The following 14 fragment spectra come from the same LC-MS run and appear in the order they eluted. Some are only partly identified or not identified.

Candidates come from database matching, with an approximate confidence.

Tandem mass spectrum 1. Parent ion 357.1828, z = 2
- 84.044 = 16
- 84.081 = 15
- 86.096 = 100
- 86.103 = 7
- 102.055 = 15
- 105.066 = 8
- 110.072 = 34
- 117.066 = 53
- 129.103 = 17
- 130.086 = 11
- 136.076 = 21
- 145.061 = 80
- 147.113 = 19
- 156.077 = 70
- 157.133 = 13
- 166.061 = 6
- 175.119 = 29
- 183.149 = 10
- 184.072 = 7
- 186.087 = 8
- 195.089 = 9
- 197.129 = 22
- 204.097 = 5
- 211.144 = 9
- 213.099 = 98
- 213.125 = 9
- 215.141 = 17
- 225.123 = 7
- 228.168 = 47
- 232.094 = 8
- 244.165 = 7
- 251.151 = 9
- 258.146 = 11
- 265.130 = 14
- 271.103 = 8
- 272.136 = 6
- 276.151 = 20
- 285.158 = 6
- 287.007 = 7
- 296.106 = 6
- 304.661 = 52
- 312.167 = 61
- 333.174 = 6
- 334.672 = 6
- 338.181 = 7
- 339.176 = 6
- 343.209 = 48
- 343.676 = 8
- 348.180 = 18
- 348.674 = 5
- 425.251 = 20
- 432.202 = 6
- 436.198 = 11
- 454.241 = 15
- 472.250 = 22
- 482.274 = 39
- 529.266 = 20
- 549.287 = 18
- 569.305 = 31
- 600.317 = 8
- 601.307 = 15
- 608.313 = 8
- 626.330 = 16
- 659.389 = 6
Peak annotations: y1 +H = 156.077, y2 +G = 213.099, y3 +V = 312.167, y4 +L = 425.251, y5 +G = 482.274, y6 +S = 569.305, y6(2+) = 285.158, y7 +G = 626.330, b2 +SG = 145.061, b3 +S = 232.094, y2-18 = 195.089, y6-18(2+) = 276.151, y7-18 = 608.313, y7-18(2+) = 304.661, b4-18 = 271.103, a2 = 117.066, a3 = 204.097, p-18(2+) = 348.180, p-17(2+) = 348.674, int(SGL) = 258.146, imm. L/I = 86.096, imm. H = 110.072
Top candidate: SGSGLVGH, 99%

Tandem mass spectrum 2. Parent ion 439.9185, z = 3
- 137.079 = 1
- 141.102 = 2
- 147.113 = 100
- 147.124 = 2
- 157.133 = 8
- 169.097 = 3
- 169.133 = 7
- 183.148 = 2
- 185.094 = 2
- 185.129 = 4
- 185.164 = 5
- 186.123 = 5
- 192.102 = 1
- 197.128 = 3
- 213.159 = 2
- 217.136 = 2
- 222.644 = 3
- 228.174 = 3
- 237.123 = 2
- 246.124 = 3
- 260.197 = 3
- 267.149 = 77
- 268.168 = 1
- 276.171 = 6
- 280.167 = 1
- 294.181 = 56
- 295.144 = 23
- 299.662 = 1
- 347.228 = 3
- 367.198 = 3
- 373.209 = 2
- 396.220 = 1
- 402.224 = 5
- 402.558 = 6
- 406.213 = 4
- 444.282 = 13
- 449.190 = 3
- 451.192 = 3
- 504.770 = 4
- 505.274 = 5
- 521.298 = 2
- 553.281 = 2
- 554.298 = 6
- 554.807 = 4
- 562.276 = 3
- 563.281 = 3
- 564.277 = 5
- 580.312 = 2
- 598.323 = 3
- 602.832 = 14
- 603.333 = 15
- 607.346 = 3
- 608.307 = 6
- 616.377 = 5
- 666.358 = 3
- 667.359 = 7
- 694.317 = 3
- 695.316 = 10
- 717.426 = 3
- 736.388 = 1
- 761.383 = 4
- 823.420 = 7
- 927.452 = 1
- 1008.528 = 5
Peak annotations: y1 +K = 147.113, y2 +I = 260.197, y3 +S = 347.228, y4 +P = 444.282, y4(2+) = 222.644, y5 +Y = 607.346, y6 +E = 736.388, y7 +S = 823.420, y8 +K(cam) = 1008.528, y8(2+) = 504.770, y10(2+) +PV = 602.832, y10(3+) = 402.224, a2 = 183.148, int(PVK(cam)SE) = 598.323, int(PVK(cam)SEY) = 761.383, y10(3+) 13C = 402.558, y8(2+) 13C = 505.274, y10(2+) 13C = 603.333
Top candidate: LPVK(cam)SEYPSIK, 90%

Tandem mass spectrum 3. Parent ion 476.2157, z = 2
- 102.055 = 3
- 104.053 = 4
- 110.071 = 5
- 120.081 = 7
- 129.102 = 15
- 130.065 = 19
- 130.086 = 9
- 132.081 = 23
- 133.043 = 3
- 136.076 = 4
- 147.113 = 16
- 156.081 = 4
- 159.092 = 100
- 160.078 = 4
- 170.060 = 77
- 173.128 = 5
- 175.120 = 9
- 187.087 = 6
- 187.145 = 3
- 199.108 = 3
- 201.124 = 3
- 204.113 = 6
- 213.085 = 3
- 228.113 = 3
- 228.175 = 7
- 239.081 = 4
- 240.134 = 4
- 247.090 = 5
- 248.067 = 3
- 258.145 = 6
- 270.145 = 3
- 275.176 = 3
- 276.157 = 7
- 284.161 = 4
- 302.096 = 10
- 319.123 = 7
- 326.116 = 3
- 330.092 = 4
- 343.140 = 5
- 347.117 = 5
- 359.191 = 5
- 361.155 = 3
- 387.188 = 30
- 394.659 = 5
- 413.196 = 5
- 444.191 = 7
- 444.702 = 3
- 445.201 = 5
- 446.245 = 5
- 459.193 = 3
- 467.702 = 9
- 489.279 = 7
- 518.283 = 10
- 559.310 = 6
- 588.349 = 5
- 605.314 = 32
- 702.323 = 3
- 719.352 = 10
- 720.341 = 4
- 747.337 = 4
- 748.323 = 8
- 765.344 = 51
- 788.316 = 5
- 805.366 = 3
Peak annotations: y1 +K = 147.113, y2 +E = 276.157, y4 +LT(fo) = 518.283, y5 +S = 605.314, y6 +C(cam) = 765.344, b2 +WC(cam) = 347.117, y1-18 = 129.102, y1-17 = 130.086, y2-18 = 258.145, y3-18 = 387.188, y6-18 = 747.337, y6-17 = 748.323, a2 = 319.123, p-17(2+) = 467.702, int(SL-28) = 173.128, int(SL) = 201.124, int(C(cam)SL) = 361.155, imm. E = 102.055, imm. C(cam) = 133.043, imm. W = 159.092
Top candidate: WC(cam)SLT(fo)EK, 85%

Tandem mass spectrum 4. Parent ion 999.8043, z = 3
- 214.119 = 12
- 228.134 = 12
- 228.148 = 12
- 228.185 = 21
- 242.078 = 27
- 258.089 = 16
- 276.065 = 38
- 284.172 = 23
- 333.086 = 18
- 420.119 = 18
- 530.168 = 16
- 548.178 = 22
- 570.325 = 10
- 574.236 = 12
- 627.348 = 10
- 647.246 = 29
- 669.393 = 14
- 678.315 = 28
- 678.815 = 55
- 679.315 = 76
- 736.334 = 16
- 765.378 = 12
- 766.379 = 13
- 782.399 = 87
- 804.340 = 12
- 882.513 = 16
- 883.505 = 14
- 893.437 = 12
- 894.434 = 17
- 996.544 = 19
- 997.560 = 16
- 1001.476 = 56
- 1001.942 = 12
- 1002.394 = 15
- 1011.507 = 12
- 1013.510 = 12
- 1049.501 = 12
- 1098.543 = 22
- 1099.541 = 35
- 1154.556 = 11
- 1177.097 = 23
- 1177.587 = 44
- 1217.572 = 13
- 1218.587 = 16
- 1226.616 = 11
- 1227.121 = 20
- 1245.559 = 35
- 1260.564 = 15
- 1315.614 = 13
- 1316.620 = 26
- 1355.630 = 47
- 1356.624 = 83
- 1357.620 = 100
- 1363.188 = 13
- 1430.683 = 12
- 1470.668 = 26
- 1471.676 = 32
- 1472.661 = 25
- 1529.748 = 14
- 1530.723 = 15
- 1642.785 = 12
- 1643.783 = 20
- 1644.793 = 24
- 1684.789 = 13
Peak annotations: y2 +HK = 284.172, y6 = 782.399, y8 +TQ = 1011.507, y9 +S = 1098.543, y11 +PC(cam) = 1355.630, y11(2+) = 678.315, b2 +DC(cam) = 276.065, b3 +G = 333.086, b4 +S = 420.119, b5 +Q = 548.178, b6 +V = 647.246, b15 = 1642.785, b24(2+) = 1357.620, y6-17 = 765.378, y7-17 = 893.437, b5-18 = 530.168, b15 13C = 1643.783, b15 13C2 = 1644.793
Top candidate: DC(cam)GSQVGVVK(cam)EVNVNPC(cam)STQPC(cam)QLHK, 30%

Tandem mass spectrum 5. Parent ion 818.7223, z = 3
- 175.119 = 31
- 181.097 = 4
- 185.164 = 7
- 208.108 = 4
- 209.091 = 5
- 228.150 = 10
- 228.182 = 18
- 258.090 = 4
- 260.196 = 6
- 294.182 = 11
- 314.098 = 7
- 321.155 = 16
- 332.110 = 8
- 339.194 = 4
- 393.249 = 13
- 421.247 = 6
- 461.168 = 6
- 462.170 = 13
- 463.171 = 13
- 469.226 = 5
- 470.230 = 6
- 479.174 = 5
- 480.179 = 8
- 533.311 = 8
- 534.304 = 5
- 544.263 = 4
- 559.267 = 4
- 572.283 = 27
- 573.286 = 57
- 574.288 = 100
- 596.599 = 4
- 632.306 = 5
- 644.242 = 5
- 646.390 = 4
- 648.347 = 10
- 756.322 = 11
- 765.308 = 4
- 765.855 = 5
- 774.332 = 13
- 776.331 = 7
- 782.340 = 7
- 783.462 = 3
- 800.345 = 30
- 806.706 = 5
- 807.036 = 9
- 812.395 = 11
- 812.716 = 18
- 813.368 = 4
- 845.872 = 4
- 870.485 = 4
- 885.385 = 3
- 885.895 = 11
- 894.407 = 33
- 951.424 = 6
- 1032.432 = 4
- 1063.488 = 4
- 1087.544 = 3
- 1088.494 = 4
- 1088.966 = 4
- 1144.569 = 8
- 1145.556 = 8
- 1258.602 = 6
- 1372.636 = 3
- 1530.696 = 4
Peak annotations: y2 +IK = 260.196, y4 +C(cam)L = 533.311, y5 +L = 646.390, y6 +H = 783.462, y7 +S = 870.485, y9 +GC(cam) = 1087.544, y9(2+) = 544.263, y10 +G = 1144.569, y11 +N = 1258.602, y12 +N = 1372.636, y14 +GT = 1530.696, y14(2+) = 765.855, y15(2+) +C(cam) = 845.872, y16(2+) +P = 894.407, y17(2+) +N = 951.424, y16-18(2+) = 885.385, y16-17(2+) = 885.895, b2-18 = 208.108, b2-17 = 209.091, b4-17 = 421.247, b5-18 = 534.304, b6-18 = 648.347, b10-18 = 1063.488, b19-17(2+) = 1032.432, b20-18(2+) = 1088.494, b20-17(2+) = 1088.966, p-18(3+) = 812.395, p-17(3+) = 812.716, int(PC(cam)GTNN) = 644.242
Top candidate: QPIVNNPC(cam)GTNNGGC(cam)SHLC(cam)LIK isolated at M+1, 99%

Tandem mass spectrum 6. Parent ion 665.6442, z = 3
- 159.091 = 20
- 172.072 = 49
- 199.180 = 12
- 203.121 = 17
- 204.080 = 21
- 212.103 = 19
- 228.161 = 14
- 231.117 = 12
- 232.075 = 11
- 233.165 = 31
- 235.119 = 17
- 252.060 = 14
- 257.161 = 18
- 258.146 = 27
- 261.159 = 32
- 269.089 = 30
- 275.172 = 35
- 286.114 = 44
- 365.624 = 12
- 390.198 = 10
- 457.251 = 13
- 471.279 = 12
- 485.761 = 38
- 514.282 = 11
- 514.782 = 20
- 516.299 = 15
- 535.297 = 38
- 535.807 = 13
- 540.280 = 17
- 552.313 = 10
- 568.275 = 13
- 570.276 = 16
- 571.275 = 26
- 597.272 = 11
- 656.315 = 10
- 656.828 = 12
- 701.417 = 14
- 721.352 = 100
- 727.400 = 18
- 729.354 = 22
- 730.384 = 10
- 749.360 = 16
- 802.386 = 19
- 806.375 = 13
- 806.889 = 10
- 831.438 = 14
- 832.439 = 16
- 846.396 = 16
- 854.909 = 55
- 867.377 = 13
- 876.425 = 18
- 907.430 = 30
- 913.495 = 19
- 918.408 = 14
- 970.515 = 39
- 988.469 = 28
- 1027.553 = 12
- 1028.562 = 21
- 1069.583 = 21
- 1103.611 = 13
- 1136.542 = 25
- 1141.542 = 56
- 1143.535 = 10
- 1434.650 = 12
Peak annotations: y2 +QK = 275.172, y3 +D = 390.198, y6 +PAY = 721.352, y7 +W = 907.430, y9 +PH = 1141.542, y9(2+) = 571.275, y13(2+) = 749.360, y14(2+) +N = 806.375, y15(2+) +P = 854.909, y15(3+) = 570.276, b2 +NG = 172.072, b3 +N = 286.114, y2-18 = 257.161, y2-17 = 258.146, y15-17(2+) = 846.396, b3-17 = 269.089, int(PNGEGL) = 568.275, imm. W = 159.091
Top candidate: NGNPNGEGLPHWPAYDQK isolated at M+1, 99%

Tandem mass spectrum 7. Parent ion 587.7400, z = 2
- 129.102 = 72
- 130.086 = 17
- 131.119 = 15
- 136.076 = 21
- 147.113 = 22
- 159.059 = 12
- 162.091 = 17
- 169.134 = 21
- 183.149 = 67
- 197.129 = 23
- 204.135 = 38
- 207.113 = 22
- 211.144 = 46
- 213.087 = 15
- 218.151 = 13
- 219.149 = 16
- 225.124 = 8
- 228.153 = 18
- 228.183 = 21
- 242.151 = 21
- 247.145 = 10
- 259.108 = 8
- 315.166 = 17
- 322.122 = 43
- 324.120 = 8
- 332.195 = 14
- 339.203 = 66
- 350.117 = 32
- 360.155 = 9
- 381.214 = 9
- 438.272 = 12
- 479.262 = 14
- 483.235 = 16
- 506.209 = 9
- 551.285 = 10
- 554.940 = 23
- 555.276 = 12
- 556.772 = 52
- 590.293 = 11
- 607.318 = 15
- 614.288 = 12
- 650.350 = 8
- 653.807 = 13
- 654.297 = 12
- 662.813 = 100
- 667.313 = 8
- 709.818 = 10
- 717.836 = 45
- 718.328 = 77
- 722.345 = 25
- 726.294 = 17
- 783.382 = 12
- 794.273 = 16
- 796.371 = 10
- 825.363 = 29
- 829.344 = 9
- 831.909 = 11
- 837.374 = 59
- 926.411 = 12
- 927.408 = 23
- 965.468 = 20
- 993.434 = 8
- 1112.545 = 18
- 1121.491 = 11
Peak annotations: y1 +K = 147.113, y2 +A = 218.151, y3 +Y = 381.214, y6 +DDD = 726.294, y7 +V = 825.363, b2 +(+26)-YC(cam) = 350.117, b6 = 794.273, y1-18 = 129.102, y1-17 = 130.086, a1 = 162.091, a2 = 322.122, imm. Y = 136.076
Top candidate: (+26)-YC(cam)VDDDYAK, 75%

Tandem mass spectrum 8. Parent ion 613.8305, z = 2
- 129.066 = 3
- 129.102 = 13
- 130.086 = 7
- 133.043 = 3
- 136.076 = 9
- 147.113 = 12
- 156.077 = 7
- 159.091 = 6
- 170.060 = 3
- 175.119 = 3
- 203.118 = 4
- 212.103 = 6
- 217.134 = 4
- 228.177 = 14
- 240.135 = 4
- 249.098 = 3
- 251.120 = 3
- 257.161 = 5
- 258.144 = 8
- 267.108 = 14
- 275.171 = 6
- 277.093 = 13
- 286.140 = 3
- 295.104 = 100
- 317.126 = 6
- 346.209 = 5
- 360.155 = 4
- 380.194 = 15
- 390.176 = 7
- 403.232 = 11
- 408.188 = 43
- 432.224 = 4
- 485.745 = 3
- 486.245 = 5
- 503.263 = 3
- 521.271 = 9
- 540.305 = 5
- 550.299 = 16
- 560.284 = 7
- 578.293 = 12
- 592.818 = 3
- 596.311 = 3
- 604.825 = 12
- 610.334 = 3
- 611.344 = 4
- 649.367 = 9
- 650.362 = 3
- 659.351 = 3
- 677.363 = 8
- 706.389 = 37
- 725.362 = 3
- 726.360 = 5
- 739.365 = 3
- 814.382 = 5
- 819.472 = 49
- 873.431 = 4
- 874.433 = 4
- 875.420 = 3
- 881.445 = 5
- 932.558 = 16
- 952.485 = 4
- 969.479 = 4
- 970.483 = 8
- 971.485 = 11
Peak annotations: y1 +K = 147.113, y2 +Q = 275.171, y3 +A = 346.209, y4 +G = 403.232, y5 +F = 550.299, y6 +V = 649.367, y7 +G = 706.389, y8 +I = 819.472, y9 +I = 932.558, b2 +(fo)-EH = 295.104, b3 +I = 408.188, b4 +I = 521.271, b5 +G = 578.293, b6 +V = 677.363, b8 +FG = 881.445, b9 +A = 952.485, y1-18 = 129.102, y1-17 = 130.086, y2-18 = 257.161, y2-17 = 258.144, b2-18 = 277.093, b3-18 = 390.176, b4-18 = 503.263, b5-18 = 560.284, b6-18 = 659.351, b8-18(2+) = 432.224, a2 = 267.108, a3 = 380.194, p-18(2+) = 604.825, int(GA) = 129.066
Top candidate: (fo)-EHIIGVFGAQK, 90%

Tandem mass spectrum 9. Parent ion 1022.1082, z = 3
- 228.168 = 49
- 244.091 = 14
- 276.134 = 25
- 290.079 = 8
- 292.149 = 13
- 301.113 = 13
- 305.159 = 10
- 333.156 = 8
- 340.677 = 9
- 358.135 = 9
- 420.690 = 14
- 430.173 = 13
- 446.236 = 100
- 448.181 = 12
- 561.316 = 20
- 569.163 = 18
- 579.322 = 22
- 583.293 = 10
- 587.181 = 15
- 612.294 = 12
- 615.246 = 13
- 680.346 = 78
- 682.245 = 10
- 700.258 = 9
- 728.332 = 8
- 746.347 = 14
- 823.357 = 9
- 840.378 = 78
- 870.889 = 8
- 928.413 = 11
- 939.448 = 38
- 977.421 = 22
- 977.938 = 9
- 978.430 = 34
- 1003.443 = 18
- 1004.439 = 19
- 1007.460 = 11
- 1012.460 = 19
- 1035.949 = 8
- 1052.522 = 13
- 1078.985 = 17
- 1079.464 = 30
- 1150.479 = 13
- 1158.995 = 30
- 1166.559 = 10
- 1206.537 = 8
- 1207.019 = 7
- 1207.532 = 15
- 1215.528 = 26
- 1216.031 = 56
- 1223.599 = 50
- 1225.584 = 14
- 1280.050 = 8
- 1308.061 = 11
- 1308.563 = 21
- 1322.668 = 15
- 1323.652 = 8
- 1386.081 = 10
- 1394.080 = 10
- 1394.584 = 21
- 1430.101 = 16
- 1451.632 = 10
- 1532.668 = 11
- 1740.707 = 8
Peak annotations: y4 = 446.236, y5 +H = 583.293, y5(2+) = 292.149, y6 +P = 680.346, y6(2+) = 340.677, y7 +C(cam) = 840.378, y7(2+) = 420.690, y8 +V = 939.448, y9 +L = 1052.522, y10 +N = 1166.559, y11 +G = 1223.599, y11(2+) = 612.294, y12 +V = 1322.668, y15(2+) +EC(cam)E = 870.889, y16(2+) +D = 928.413, y17(2+) +V = 977.938, y19(2+) +SD = 1078.985, y20(2+) +C(cam) = 1158.995, y21(2+) +L = 1215.528, y23(2+) +GQ = 1308.061, y25(2+) +GD = 1394.080, b3 +GFA = 276.134, b4 +G = 333.156, b5 +D = 448.181, b8 +GQL = 746.347, y7-17 = 823.357, y20-17(2+) = 1150.479, y21-18(2+) = 1206.537, y21-17(2+) = 1207.019, b5-18 = 430.173, b7-18 = 615.246, b8-18 = 728.332, a4 = 305.159, int(AGD) = 244.091, int(EC(cam)) = 290.079, int(DGQ) = 301.113, int(GDGQ) = 358.135, y21(2+) 13C = 1216.031, y23(2+) 13C = 1308.563, y25(2+) 13C = 1394.584
Top candidate: GFAGDGQLC(cam)SDVDEC(cam)EVGNLVC(cam)PHPSSR isolated at M+2, 99%

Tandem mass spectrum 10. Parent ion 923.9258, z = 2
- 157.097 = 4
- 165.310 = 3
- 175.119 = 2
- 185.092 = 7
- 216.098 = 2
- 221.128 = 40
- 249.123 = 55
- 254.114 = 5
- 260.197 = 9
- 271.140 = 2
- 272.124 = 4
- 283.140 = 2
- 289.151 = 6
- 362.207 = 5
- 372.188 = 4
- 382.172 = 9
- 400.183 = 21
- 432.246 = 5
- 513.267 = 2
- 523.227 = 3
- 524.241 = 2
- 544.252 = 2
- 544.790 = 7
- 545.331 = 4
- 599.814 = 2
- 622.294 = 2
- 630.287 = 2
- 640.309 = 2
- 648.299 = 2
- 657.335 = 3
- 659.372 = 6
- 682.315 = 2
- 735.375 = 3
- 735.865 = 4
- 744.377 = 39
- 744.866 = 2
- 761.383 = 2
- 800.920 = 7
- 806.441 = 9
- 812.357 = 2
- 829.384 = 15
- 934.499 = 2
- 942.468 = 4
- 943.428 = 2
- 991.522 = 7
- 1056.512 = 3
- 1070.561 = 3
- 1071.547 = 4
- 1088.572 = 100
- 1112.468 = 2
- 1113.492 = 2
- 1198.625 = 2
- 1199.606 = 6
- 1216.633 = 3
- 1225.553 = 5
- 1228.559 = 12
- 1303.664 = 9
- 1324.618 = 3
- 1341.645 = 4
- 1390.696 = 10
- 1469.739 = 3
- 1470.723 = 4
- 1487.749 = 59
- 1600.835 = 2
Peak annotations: none made
Top candidate: no peptide assigned

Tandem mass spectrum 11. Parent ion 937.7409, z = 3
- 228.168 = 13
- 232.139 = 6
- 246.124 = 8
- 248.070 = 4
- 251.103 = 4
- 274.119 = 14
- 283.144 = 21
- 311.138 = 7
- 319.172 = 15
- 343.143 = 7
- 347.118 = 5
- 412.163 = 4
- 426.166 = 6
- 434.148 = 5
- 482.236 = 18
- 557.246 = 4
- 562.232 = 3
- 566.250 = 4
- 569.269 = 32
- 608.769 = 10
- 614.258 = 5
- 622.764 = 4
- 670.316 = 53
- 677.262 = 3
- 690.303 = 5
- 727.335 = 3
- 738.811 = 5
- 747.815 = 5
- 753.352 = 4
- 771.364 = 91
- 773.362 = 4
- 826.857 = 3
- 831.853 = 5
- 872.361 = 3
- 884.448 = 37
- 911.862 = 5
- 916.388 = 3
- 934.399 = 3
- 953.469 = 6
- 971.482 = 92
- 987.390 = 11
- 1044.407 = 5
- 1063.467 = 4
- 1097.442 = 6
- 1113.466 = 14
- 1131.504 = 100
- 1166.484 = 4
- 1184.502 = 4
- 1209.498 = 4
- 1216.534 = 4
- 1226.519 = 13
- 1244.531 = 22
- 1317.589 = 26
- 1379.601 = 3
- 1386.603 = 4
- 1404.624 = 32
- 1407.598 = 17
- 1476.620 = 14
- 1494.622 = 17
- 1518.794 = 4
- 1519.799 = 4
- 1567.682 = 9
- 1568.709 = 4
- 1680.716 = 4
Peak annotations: y2 +GR = 232.139, y3 +S = 319.172, y4 +Y = 482.236, y5 +S = 569.269, y6 +T = 670.316, y7 +T = 771.364, y8 +L = 884.448, y9 +S = 971.482, y10 +C(cam) = 1131.504, y11 +W = 1317.589, y12 +S = 1404.624, y13 +Y = 1567.682, b2 +YF = 311.138, b3 +D = 426.166, b6 +C(cam)TK(cam) = 872.361, b7 +D = 987.390, b8 +G = 1044.407, b10 +SL = 1244.531, b10(2+) = 622.764, b11 +Y = 1407.598, b12 +S = 1494.622, b12(2+) = 747.815, b13 +W = 1680.716, y7-18 = 753.352, y9-18 = 953.469, y12-18 = 1386.603, b10-18 = 1226.519, b10-17(2+) = 614.258, b12-18 = 1476.620, b12-18(2+) = 738.811, b13-18(2+) = 831.853, b14-18(2+) = 911.862, b18-17(2+) = 1113.466, a2 = 283.144, a10 = 1216.534, a11 = 1379.601, int(SW-28) = 246.124, int(C(cam)S) = 248.070, int(YS) = 251.103, int(SW) = 274.119, int(WC(cam)) = 347.118, int(SWC(cam)) = 434.148, int(DC(cam)TK(cam)) = 562.232
Top candidate: YFDC(cam)TK(cam)DGSLYSWC(cam)SLTTSYSGR, 70%

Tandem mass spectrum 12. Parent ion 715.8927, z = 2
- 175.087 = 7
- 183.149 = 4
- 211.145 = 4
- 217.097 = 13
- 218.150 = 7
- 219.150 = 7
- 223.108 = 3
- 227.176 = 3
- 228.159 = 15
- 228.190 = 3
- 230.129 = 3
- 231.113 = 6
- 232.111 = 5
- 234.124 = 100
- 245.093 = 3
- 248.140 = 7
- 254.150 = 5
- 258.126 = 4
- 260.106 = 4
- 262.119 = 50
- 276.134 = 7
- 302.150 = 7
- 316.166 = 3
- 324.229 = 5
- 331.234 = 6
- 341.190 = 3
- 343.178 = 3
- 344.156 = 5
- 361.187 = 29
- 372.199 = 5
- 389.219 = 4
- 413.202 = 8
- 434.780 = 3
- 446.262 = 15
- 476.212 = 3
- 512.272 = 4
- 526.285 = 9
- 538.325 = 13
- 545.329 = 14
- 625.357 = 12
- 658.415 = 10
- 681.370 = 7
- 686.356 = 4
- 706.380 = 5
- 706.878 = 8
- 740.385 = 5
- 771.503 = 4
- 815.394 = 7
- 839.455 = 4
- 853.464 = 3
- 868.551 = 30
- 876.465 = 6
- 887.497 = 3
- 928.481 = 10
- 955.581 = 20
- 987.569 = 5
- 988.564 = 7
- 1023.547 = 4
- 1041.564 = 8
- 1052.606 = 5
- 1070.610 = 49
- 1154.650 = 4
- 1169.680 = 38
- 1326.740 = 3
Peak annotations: y2 +AK = 218.150, y3 +I = 331.234, y4 +D = 446.262, y5 +V = 545.329, y6 +I = 658.415, y7 +I = 771.503, y8 +P = 868.551, y8(2+) = 434.780, y9 +S = 955.581, y10 +D = 1070.610, y11 +V = 1169.680, b2 +NF = 262.119, b3 +V = 361.187, b4 +D = 476.212, y10-18 = 1052.606, b2-17 = 245.093, b3-18 = 343.178, a2 = 234.124, int(PI-28) = 183.149, int(PI) = 211.145, int(II) = 227.176, int(PII) = 324.229, int(DSPI) = 413.202, int(PIIVD) = 538.325
Top candidate: NFVDSPIIVDIAK, 90%

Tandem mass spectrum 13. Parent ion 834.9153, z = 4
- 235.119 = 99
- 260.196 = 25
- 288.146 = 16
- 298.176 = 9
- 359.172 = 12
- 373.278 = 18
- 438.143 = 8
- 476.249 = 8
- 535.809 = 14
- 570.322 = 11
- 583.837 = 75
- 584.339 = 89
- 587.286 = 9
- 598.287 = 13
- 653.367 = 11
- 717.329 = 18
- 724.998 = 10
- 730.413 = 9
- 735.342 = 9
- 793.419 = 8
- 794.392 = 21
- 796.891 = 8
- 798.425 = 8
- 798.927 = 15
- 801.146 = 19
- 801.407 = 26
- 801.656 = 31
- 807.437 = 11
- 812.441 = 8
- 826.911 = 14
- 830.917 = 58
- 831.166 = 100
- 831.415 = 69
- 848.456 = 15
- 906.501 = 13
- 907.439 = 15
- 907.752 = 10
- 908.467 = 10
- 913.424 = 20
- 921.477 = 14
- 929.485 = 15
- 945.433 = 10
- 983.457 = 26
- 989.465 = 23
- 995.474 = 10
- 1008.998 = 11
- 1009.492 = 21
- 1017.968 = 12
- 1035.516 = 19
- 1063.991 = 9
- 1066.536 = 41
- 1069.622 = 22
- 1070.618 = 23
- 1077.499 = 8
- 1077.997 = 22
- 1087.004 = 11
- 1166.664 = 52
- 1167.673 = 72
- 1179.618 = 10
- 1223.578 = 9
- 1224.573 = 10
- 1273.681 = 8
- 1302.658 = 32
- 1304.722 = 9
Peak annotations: y2 +LK = 260.196, y3 +L = 373.278, y9 = 1069.622, y10 +P = 1166.664, y10(2+) = 583.837, y17(2+) = 1008.998, b2 +HP = 235.119, b7 = 735.342, b3-18 = 288.146, b7-18 = 717.329, b7-18(2+) = 359.172, int(NC(cam)Y) = 438.143, int(PAEN(deam)GK) = 598.287, y10(2+) 13C = 584.339, y17(2+) 13C = 1009.492, y9 13C = 1070.618, y10 13C = 1167.673
Top candidate: HPAEN(deam)GKPNFLNC(cam)YVSGFHPPEIEIDLLK, 70%

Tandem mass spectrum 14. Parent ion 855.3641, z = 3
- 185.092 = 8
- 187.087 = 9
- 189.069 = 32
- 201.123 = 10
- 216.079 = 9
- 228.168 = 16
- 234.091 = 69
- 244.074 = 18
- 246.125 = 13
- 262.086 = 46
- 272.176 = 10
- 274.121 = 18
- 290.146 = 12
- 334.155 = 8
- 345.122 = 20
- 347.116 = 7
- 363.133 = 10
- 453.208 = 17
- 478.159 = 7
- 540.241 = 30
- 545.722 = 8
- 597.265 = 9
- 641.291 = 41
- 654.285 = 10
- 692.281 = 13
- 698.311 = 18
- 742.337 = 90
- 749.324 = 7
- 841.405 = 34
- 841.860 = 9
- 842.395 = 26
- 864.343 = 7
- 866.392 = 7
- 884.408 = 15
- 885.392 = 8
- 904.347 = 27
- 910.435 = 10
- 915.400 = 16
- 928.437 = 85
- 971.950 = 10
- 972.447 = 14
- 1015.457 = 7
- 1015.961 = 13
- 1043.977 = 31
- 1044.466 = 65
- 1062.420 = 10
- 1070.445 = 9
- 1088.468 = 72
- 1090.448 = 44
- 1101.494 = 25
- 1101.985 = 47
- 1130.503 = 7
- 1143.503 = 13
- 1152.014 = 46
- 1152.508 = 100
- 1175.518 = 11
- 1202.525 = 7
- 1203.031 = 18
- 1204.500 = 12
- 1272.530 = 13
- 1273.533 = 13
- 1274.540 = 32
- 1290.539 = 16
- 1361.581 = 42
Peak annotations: none made
Top candidate: no confident match

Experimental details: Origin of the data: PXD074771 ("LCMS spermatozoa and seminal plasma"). Origin (species): Equus caballus. Recorded for this sample: material: seminal plasma. Cleavage enzyme: trypsin. Note that the data were acquired on Q Exactive HF with HCD fragmentation.